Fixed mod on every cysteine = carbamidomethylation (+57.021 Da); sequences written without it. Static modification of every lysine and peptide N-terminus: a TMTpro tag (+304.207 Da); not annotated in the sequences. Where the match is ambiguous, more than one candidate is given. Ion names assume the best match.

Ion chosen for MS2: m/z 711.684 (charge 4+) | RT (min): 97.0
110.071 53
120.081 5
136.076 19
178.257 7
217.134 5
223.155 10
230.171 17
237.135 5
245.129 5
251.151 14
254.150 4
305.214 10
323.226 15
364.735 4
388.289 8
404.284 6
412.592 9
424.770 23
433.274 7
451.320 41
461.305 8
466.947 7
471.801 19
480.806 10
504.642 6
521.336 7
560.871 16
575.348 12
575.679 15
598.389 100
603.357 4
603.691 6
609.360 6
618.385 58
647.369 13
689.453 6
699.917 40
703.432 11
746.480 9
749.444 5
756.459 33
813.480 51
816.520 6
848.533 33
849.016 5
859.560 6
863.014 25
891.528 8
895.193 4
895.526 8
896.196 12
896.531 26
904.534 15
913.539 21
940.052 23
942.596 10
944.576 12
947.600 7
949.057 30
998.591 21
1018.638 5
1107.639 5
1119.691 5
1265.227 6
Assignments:
451.320,y1 +K
598.389,y2 +F
848.533,y4 +HL
424.770,y4(2+)
947.600,y5 +V
1018.638,y6 +A
1119.691,y7 +T
461.305,b2 +GV
575.348,b3 +N
560.871,b5(2+) +LK
618.385,b6(2+) +D
699.917,b7(2+) +Y
756.459,b8(2+) +L
813.480,b9(2+) +N
863.014,b10(2+) +V
913.539,b11(2+) +T
949.057,b12(2+) +A
998.591,b13(2+) +V
749.444,b15(3+) +HL
904.534,b11-18(2+)
940.052,b12-18(2+)
223.155,internal HL-28
237.135,internal VH
251.151,internal HL
110.071,imm. H
120.081,imm. F
136.076,imm. Y
305.214,tag ion
Hits: {"GVNLKDYLNVTAVHLFK": "99%"}
PTMs: only the fixed ones | Formula: C114[13C]21H218N26[15N]6O33 | Calculated mass: 2842.6891 Da | Bond coverage: 13 of 16 | Stretches of unproven order: G1-V2, L4-K5, H14-L15

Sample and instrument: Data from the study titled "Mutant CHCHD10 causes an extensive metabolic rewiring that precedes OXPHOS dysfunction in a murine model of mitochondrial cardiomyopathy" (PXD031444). The material is from Mus musculus. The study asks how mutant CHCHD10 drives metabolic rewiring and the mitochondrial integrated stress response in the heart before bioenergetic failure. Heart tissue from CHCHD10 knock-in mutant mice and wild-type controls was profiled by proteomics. Recorded for this sample: material: heart. Enzyme: trypsin. Recorded with HCD fragmentation (instrument: Orbitrap Fusion Lumos).